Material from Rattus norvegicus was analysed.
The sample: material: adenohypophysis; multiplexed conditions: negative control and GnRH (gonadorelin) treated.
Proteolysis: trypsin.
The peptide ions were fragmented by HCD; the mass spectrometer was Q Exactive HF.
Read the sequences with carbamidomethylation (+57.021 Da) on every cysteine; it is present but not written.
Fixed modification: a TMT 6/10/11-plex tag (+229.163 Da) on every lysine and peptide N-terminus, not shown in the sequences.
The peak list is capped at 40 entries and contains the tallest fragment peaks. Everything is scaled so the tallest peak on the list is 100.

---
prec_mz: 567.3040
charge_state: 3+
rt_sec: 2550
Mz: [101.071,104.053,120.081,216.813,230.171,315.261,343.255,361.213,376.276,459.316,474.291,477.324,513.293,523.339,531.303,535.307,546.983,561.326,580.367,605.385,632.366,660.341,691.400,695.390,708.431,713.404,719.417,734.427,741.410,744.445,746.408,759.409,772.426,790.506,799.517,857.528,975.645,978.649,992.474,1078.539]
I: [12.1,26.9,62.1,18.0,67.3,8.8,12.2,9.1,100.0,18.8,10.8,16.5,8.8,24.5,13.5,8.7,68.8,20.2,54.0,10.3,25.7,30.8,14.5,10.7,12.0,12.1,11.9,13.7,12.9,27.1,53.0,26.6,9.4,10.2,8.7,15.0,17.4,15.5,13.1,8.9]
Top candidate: MLSANMDQGFK
Reliability: very high, 99%
Bonds covered: 9 of 10
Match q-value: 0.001
Taxon: Rattus norvegicus
Cleavage: one end was not made by the enzyme
Fragment assignments: 376.28 = y1, 523.34 = y2, 580.37 = y3, 708.43 = y4, 361.21 = b1, 474.29 = b2, 561.33 = b3, 632.37 = b4, 746.41 = b5, 992.47 = b7, 691.40 = y4-NH3, 101.07 = imm(Q), 104.05 = imm(M), 120.08 = imm(F), 230.17 = tag ion